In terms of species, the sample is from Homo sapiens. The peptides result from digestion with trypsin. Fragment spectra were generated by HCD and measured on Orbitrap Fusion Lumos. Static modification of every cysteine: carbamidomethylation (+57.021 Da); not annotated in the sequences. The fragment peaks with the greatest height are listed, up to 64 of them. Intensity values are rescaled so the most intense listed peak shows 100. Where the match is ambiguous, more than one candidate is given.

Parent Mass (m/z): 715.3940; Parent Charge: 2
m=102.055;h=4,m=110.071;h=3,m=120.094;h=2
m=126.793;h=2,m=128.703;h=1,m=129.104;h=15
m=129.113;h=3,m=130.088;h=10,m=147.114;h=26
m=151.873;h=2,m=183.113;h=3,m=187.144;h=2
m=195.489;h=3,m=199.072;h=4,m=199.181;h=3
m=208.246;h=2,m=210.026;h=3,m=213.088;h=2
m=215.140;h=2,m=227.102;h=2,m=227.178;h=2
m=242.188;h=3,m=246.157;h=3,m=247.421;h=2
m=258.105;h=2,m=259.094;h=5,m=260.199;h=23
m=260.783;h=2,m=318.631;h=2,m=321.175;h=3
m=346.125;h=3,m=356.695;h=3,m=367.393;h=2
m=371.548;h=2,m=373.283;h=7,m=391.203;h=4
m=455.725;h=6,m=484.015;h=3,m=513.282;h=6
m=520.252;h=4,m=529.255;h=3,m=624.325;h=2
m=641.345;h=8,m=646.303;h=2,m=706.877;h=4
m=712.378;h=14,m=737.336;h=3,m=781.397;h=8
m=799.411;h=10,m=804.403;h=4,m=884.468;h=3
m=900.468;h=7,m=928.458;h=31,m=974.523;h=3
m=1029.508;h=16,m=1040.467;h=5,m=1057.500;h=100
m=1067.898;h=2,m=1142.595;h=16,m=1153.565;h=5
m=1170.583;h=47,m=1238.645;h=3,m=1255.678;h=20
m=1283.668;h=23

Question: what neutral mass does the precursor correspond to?
That works out to 1428.773 Da: (m/z − 1.00728) × 2.

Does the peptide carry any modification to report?
No reportable modification.

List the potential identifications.
1. RLNEQASEEILK	99%

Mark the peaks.
147.114 [y1]; 260.199 [y2]; 373.283 [y3]; 513.282 [b4]; 641.345 [b5]; 712.378 [b6]; 356.695 [b6 2+]; 799.411 [b7]; 928.458 [b8]; 1057.500 [b9]; 529.255 [b9 2+]; 1170.583 [b10]; 1283.668 [b11]; 129.104 [y1-H2O]; 130.088 [y1-NH3]; 242.188 [y2-H2O]; 900.468 [y8-NH3]; 1029.508 [y9-NH3]; 781.397 [b7-H2O]; 391.203 [b7-H2O 2+]; 455.725 [b8-H2O 2+]; 1040.467 [b9-NH3]; 520.252 [b9-H2O 2+]; 1153.565 [b10-NH3]; 129.113 [a1]; 1142.595 [a10]; 1255.678 [a11]; 706.877 [precursor-NH3 2+]; 199.181 [internal IL-CO]; 227.178 [internal IL]; 259.094 [internal EE]; 346.125 [internal SEE]; 102.055 [immonium E]

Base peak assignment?
What appears at m/z 1057.500 is b9, namely the first 9 residues (RLNEQASEE), charge 1+.